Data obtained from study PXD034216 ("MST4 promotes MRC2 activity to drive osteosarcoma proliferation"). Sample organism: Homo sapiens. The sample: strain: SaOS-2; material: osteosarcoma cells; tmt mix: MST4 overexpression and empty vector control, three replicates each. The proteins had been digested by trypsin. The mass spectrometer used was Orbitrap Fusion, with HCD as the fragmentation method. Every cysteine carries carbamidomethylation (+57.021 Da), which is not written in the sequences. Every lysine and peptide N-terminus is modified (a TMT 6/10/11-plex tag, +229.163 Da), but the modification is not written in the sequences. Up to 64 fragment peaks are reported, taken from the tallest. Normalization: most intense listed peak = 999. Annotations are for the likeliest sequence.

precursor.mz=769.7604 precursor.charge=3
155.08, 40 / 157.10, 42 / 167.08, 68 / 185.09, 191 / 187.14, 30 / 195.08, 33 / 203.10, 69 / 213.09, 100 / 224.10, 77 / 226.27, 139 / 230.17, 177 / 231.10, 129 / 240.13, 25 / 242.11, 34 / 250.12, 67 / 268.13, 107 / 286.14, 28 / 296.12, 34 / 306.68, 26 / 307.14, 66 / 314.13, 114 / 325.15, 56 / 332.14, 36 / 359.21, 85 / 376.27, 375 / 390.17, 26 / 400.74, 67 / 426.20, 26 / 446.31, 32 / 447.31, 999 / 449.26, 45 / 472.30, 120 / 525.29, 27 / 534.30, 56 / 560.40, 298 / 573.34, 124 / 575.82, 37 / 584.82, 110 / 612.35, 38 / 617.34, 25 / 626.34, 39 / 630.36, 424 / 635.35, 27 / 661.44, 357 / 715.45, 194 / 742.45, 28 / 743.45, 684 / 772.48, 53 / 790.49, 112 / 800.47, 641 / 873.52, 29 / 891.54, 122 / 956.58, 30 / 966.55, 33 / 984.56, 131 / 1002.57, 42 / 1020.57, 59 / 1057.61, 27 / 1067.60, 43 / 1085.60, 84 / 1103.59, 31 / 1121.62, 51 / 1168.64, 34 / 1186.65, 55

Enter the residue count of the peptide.
Residue count: 18.

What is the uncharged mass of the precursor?
2306.259 Da, the result of (m/z minus 1.00728) times 3.

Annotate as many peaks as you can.
155.08: int. GP; 157.10: int. PS-CO; 167.08: int. PS-H2O; 185.09: int. PS; 203.10: int. TT; 213.09: int. TE-H2O; 224.10: int. GPS-H2O; 230.17: whole tag; 231.10: int. TE; 242.11: int. GPS; 268.13: int. PST-H2O; 286.14: int. PST; 314.13: int. TTE-H2O; 332.14: int. TTE; 359.21: b1; 376.27: y1; 447.31: y2; 472.30: b2; 560.40: y3; 573.34: b3; 612.35: b4-H2O; 630.36: b4; 661.44: y4; 715.45: a5; 743.45: b5; 772.48: y5-H2O; 790.49: y5; 800.47: b6; 873.52: y6-H2O; 891.54: y6; 966.55: b8-H2O; 984.56: b8; 1002.57: y7-H2O; 1020.57: y7; 1057.61: a9; 1067.60: b9-H2O; 1085.60: b9; 1121.62: y8; 1168.64: b10-H2O; 1186.65: b10

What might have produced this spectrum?
EITGIGPSTTTETETIAK, high, 99%

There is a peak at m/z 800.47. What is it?
It is b6 at m/z 800.47: the first 6 residues (EITGIG), charge 1+.

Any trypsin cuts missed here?
None were missed.

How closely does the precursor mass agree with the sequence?
m/z (calc) = 769.7614; error = -1.3 ppm.